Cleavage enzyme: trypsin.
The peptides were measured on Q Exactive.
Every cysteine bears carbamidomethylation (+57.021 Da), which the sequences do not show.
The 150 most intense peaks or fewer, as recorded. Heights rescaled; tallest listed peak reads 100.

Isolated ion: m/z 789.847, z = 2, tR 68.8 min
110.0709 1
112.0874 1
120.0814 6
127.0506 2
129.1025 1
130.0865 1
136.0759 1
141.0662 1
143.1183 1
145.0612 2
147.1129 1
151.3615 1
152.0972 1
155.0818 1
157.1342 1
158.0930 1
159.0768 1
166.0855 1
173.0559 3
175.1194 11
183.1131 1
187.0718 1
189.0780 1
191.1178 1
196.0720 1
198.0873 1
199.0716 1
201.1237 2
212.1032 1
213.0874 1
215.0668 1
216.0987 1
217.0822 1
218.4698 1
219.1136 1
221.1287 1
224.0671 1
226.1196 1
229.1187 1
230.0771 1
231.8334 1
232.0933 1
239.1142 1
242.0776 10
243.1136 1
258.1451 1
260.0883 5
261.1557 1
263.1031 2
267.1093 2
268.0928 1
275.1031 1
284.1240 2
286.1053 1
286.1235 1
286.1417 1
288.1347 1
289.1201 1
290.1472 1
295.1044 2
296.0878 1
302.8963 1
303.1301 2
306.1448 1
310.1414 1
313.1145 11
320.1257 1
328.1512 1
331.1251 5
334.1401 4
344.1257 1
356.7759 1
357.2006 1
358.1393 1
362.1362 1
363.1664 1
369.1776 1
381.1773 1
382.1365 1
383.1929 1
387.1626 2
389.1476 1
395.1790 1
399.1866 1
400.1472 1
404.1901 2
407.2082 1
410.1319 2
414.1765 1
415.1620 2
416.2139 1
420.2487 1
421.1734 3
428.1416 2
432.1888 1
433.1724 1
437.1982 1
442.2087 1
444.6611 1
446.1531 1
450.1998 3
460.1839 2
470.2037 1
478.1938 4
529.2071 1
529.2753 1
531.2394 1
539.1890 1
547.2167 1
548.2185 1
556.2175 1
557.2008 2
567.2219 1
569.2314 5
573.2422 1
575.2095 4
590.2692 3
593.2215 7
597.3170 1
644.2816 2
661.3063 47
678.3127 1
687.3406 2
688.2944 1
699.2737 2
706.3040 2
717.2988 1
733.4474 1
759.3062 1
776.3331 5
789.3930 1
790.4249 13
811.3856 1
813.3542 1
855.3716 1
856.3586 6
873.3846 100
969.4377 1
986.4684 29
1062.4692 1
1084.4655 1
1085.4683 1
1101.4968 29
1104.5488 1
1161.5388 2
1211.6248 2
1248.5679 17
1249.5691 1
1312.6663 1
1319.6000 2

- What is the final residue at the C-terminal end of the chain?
  R, that is, arginine.

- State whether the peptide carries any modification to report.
  Yes: deamidation on N1.

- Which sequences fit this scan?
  {"N(+0.98)GSAFDIPDAWNDR": "confident, 99%"}

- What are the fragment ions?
  y_7 (873.3846); y_5 (661.3063); y_8 (986.4684); y_9 (1101.4968); y_10 (1248.5679); y_1 (175.1194); b_4-H2O (313.1145); b_3-H2O (242.0776); b_6 (593.2215); F immonium (120.0814); y_7-NH3 (856.3586); b_4 (331.1251); b_3 (260.0883); y_6 (776.3331); b_5 (478.1938); int(AFD) (334.1401); b_6-H2O (575.2095); y_4 (590.2692); a_5 (450.1998); b_2 (173.0559); int(SAFD) (421.1734); y_3-NH3 (387.1626); int(FD) (263.1031); int(DI-CO) (201.1237); int(PDA) (284.1240); a_4 (303.1301); a_2 (145.0612); y_3 (404.1901); b_7 (706.3040); y_11 (1319.6000); b_5-H2O (460.1839); y_5-NH3 (644.2816); int(PDAWND) (699.2737); int(SA) (159.0768); y_8-NH3 (969.4377); int(AF) (219.1136); a_3 (232.0933); int(PDAW) (470.2037); y_2 (290.1472); y_9-NH3 (1084.4655); y_7-H2O (855.3716); int(PD) (213.0874); int(AF-CO) (191.1178); a_7 (678.3127); int(GSAF) (363.1664); int(GSA-H2O) (198.0873); y_7^2 (437.1982); int(SAF) (306.1448); int(GSA) (216.0987); y_6-NH3 (759.3062); b_7-H2O (688.2944); y_4-NH3 (573.2422); y_1-NH3 (158.0930); int(SAF-H2O) (288.1347); R-NH3 immonium (112.0874); y_10 M+1 (1249.5691); int(DA) (187.0718); int(ND) (230.0771); int(SA-H2O) (141.0662); int(DI) (229.1187); y_9-NH3 M+1 (1085.4683)

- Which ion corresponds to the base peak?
  m/z 873.3846 represents y_7, namely the last 7 residues (PDAWNDR), charge 1+.

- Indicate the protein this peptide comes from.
  ABC transporter, solute-binding protein (FUT82_03110, A0A0B7GVX3, Treponema phagedenis), residues 244 to 257.

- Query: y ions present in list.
  y1, y2, y3, y4, y5, y6, y7, y8, y9, y10 and y11.

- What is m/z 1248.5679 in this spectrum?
  m/z 1248.5679 = y_10; the last 10 residues (FDIPDAWNDR), charge 1+.